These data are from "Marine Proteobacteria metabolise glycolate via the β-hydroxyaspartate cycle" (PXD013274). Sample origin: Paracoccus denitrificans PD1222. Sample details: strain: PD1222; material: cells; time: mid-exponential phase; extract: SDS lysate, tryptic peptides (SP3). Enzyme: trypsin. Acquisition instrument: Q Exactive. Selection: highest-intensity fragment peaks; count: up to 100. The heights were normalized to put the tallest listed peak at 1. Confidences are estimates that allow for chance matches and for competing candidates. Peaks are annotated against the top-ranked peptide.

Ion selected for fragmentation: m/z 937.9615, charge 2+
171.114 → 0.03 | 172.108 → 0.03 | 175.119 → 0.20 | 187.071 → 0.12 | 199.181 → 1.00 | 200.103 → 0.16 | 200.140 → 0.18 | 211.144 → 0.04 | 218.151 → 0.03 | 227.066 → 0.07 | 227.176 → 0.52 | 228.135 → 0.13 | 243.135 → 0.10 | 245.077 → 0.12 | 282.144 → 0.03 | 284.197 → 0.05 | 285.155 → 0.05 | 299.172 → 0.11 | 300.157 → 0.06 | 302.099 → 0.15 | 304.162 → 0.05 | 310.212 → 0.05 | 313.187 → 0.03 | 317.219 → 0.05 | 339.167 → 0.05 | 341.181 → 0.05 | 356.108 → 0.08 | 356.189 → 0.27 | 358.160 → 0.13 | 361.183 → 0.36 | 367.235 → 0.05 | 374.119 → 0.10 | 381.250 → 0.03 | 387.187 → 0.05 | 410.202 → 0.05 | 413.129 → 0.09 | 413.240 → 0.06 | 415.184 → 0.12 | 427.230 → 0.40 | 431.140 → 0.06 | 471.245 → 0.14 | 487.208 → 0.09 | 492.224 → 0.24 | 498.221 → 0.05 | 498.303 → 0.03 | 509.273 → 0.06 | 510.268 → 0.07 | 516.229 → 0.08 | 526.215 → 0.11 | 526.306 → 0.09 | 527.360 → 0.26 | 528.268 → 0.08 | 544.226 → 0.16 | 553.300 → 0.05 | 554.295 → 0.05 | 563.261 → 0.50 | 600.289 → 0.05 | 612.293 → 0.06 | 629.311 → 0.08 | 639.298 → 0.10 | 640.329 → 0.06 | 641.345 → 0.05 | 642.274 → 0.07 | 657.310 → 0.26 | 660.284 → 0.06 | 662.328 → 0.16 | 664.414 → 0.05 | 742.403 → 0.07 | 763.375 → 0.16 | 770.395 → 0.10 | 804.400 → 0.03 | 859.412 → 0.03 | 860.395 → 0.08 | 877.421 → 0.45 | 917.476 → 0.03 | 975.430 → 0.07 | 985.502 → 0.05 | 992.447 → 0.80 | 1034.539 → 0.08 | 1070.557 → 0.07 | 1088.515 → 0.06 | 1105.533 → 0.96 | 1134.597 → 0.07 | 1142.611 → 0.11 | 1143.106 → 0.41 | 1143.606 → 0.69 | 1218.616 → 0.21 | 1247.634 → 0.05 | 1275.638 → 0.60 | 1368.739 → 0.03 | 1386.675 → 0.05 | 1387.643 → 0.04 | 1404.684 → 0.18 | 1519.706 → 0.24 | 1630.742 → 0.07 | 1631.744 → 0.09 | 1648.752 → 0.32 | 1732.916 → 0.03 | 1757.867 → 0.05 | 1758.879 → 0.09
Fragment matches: int. GL 171.114; y1 175.119; int. EG 187.071; a2 199.181; int. ED-H2O 227.066; b2 227.176; int. IE 243.135; int. ED 245.077; int. EGL-H2O 282.144; int. GLL 284.197; int. EGL 300.157; int. DEG 302.099; y2 304.162; int. EDE-H2O 356.108; int. IED 358.160; y3 361.183; int. EDE 374.119; int. EGLL 413.240; int. DEGL 415.184; int. EDEG 431.140; b4 471.245; y4 492.224; y5 563.261; b5 600.289; y12-H2O++ 629.311; b6-H2O 639.298; b6 657.310; y6 662.328; a7 742.403; y7 763.375; b7 770.395; y8-H2O 859.412; y8-NH3 860.395; y8 877.421; y9-NH3 975.430; y9 992.447; y10-NH3 1088.515; y10 1105.533; y11 1218.616; y12 1275.638; y13-H2O 1386.675; y13-NH3 1387.643; y13 1404.684; y14 1519.706; y15-H2O 1630.742; y15-H2O isotope 1631.744; y15 1648.752
Peptide: IIEDEGLLDNTVAMGER (confidence 0.99)
Formula: C78H131N21O30S
Calculated mass: 1873.9091 Da
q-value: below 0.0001
Protein match: Hypotaurine/taurine--pyruvate aminotransferase (hpa/tpa, A1B9Z3)
Species: Paracoccus denitrificans
Residues whose order the peaks leave open: none